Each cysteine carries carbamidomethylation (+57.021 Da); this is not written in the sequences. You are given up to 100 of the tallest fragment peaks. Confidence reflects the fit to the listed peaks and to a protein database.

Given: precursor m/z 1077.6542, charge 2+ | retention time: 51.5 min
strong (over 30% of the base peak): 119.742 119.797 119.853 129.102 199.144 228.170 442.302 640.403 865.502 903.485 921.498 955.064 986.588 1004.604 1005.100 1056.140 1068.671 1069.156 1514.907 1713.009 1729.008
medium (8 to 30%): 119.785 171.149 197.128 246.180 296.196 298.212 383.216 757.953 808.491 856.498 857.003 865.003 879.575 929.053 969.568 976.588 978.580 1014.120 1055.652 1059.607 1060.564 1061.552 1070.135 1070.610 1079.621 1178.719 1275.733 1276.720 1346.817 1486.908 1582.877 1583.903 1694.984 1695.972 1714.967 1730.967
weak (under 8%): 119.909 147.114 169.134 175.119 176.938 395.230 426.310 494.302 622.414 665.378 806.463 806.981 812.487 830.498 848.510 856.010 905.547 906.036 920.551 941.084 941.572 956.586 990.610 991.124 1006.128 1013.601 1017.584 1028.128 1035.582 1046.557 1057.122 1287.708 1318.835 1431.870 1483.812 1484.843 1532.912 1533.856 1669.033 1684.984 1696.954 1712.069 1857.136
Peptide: VVVKPVTRPTTPAPAPTPVVK - 99%
Modifications: none | Elemental formula: C100H172N26O26 | Error: +0.1 ppm | Intensity explained: 57% | Bonds covered: 12 of 20 | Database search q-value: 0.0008 | Protein: Biotin carboxyl carrier protein of acetyl-CoA carboxylase (DWX27_04510, A0A412PGY8) | Location: 44-64 | Precursor neutral mass: 2153.294 Da | Residues the ladder does not order: P5-R8, P9-T11, P12-A13, P14-A15, P16-T17
Fragment annotation: {"y1-H2O": 129.10, "y17": 1729.01, "y4": 442.30, "y2-H2O": 228.17, "b20++ M+1": 1005.10, "parent-NH3++": 1069.16, "b2": 199.14, "b15": 1514.91, "y6": 640.40, "b20++": 1004.60, "y17++ M+1": 865.50, "b19++": 955.06, "b17": 1713.01, "b13": 1346.82, "y17++": 865.00, "y19++": 978.58, "y8": 808.49, "y18++": 929.05, "b3": 298.21, "b8": 879.58, "b17++": 857.00, "y13": 1275.73, "y10": 976.59, "y2": 246.18, "a2": 171.15, "b11": 1178.72, "y11-H2O": 1059.61, "b17-NH3": 1695.97, "y17-NH3++": 856.50, "b17-H2O": 1694.98, "y19-H2O++": 969.57, "int PVV": 296.20, "a15": 1486.91, "int PV": 197.13, "b15++": 757.95, "y17-H2O++": 856.01, "b4": 426.31, "int PTPV": 395.23, "y1": 147.11, "b18++": 905.55, "int PV-CO": 169.13, "y20++": 1028.13, "y18-NH3++": 920.55}

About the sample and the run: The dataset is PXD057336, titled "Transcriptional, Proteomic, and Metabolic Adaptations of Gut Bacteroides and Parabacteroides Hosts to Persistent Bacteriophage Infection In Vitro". Protease: trypsin. Which instrument and fragmentation? Orbitrap Exploris 480 and HCD.